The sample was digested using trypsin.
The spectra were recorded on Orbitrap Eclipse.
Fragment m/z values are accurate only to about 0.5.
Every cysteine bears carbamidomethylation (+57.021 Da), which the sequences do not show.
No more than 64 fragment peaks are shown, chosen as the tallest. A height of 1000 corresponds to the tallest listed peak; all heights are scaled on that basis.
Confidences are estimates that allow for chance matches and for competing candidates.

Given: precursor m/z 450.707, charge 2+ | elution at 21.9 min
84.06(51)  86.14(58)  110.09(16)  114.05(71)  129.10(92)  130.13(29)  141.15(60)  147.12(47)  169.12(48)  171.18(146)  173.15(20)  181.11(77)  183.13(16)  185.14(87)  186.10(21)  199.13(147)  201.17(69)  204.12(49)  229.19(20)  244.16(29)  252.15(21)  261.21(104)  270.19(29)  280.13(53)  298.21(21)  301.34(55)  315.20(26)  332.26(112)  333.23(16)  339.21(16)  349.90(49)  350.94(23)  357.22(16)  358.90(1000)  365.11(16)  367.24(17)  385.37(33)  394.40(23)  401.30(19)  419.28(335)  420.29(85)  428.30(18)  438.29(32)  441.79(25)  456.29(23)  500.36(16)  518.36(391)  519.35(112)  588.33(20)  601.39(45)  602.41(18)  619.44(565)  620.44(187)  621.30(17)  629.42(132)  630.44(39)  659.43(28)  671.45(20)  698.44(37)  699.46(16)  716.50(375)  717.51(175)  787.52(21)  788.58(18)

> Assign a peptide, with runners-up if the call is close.
SPSETHDK
Confidence: 0.95
Runners-up: -

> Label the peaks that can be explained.
y1-H2O: 129.10
y1: 147.12
b2: 185.14
y6 2+: 358.90
b4: 401.30
y5: 629.42
y5 iso1: 630.44
y6-H2O: 698.44
y6: 716.50
y6 iso1: 717.51

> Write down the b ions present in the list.
b2 and b4.

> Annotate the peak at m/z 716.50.
The ion observed at m/z 716.50 is y6. It represents the last 6 residues (SETHDK), charge 1+.

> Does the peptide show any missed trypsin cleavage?
It has none.

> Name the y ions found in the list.
y1, y5 and y6.